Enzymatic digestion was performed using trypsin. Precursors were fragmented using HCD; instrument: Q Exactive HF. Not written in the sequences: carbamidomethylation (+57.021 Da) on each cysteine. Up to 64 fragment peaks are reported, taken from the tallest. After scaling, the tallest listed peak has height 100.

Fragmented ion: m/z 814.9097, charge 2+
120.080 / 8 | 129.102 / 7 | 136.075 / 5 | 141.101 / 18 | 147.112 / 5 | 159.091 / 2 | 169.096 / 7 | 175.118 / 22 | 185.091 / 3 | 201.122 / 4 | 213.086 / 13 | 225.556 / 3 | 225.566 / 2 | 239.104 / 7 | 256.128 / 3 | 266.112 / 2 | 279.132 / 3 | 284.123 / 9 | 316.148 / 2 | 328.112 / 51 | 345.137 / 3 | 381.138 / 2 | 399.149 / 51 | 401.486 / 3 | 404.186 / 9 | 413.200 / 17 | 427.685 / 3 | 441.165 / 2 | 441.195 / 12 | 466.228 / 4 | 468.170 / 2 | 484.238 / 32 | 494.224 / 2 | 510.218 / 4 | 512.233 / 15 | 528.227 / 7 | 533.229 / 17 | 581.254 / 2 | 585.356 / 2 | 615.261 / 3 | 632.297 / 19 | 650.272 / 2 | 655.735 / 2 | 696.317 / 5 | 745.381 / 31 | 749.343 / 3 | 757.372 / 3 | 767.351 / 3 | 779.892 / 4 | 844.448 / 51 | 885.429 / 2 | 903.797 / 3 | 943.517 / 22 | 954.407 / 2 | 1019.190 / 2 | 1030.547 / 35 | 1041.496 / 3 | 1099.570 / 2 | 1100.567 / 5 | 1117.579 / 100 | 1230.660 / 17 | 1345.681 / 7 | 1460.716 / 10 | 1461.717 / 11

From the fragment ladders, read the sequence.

Precursor (2+) at m/z 814.9097: neutral mass 1627.805 Da.

In the y series, reading runs from the C-terminus and begins at water plus a proton (19.018):
y1 175.118: +156.100 = R
y3 404.186: +229.068 = a gap that fits D + N (order open)
y4 533.229: +129.043 = E
y5 632.297: +99.068 = V
y6 745.381: +113.084 = L/I
y7 844.448: +99.067 = V
y8 943.517: +99.069 = V
y9 1030.547: +87.030 = S
y10 1117.579: +87.032 = S
y11 1230.660: +113.081 = L/I
y12 1345.681: +115.021 = D
y13 1460.716: +115.035 = D
Step from the last y ion to MH+: 168.10 = a gap that fits A + P (order open)

b ions read from the N-terminal end; the starting point is a proton (1.007):
b2 169.096: +168.089 = a gap that fits A + P (order open)
b3 284.123: +115.027 = D
b4 399.149: +115.026 = D
b5 512.233: +113.084 = L/I

So far the sequence reads <gap 168.089>DDLSSVVLVE<gap 229.068>R, with masses in place of the unread parts. Any L could be I.

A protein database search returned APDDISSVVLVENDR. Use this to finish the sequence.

168.089: AP, 168.090 by calculation
229.068: ND, 229.070 by calculation
Its calculated mass is 1627.805 Da, and the precursor gives 1627.805.

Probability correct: 99%
Fragment assignments: y1 = 175.118; y3 = 404.186; y4 = 533.229; y5 = 632.297; y6 = 745.381; y7 = 844.448; y8 = 943.517; y9 = 1030.547; y10 = 1117.579; y11 = 1230.660; y12 = 1345.681; y13 = 1460.716; b2 = 169.096; b3 = 284.123; b4 = 399.149; b5 = 512.233; y10-H2O = 1099.570; b3-H2O = 266.112; b4-H2O = 381.138; b5-H2O = 494.224; b6-H2O = 581.254; b8-H2O = 767.351; a2 = 141.101; a3 = 256.128; a5 = 484.238; internal PD-CO = 185.091; internal IS = 201.122; internal PD = 213.086; internal DIS = 316.148; internal PDD = 328.112; internal PDDI = 441.195; internal PDDIS = 528.227; internal PDDISS = 615.261; y13 isotope = 1461.717